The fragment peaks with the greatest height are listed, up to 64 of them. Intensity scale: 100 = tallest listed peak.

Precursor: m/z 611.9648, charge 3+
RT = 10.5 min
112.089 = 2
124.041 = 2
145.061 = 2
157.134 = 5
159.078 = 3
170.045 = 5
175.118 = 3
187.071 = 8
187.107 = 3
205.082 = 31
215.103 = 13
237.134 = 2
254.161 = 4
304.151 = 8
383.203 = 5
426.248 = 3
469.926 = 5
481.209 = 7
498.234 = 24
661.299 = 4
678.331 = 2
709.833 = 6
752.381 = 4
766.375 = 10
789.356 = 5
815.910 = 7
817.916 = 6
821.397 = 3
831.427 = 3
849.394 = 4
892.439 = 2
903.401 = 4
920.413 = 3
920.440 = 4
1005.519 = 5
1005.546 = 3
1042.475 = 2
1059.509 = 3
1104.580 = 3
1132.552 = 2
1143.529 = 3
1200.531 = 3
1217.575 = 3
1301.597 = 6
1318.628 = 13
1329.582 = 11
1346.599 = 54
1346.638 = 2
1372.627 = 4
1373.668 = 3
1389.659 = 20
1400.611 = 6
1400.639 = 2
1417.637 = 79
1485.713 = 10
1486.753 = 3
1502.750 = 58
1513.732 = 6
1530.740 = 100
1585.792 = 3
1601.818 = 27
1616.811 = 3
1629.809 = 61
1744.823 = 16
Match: RPEDYQGGRTGEAIVDA - 99%
Modified residues: none | Formula: C76H120N24O29 | Monoisotopic mass: 1832.8653 Da | Error: +4.0 ppm | Intensity explained: 81% | Backbone bonds with an ion: 13 of 16 | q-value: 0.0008 | From protein: Protein disulfide-isomerase A6 (PDIA6, Q15084) | Neutral mass: 1832.873 Da | Residues the ladder does not order: R1-P2, T10-G11
Ion assignments:
m/z 1530.740: b14+
m/z 1417.637: b13+
m/z 1629.809: b15+
m/z 1502.750: a14+
m/z 1346.599: b12+
m/z 205.082: y2+
m/z 1601.818: a15+
m/z 498.234: b4+
m/z 1389.659: a13+
m/z 1744.823: b16+
m/z 1318.628: y13-H2O+
m/z 215.103: internal VD
m/z 1329.582: b12-NH3+
m/z 304.151: y3+
m/z 187.071: y2-H2O+
m/z 481.209: b4-NH3+
m/z 1400.611: b13-NH3+
m/z 1513.732: b14-NH3+
m/z 383.203: b3+
m/z 789.356: b6+
m/z 661.299: b5+
m/z 254.161: b2+
m/z 903.401: b8+
m/z 1200.531: b11-NH3+
m/z 1059.509: b9+
m/z 187.107: internal VD-CO
m/z 1143.529: b10-NH3+
m/z 1217.575: b11+
m/z 159.078: internal TG
m/z 237.134: b2-NH3+
m/z 112.089: imm R-NH3
m/z 1042.475: b9-NH3+

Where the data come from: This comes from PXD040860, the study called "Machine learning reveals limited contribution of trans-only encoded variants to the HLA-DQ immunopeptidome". Taxon: Homo sapiens. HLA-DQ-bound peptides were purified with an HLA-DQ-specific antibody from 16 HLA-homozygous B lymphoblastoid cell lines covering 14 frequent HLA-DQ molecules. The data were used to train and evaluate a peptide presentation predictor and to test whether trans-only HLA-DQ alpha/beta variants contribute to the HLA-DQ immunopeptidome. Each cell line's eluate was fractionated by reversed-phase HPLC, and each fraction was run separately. Experimental condition: run type: fraction series; strain: IHW09090; material: HLA-homozygous B lymphoblastoid cells; medium: RPMI with 15% fetal bovine serum and sodium pyruvate; extract: HLA-DQ-bound peptides (SPVL3 antibody affinity eluate); fraction: RP-HPLC fraction 18. These are peptides measured without any protease digest. Instrument: TripleTOF 5600.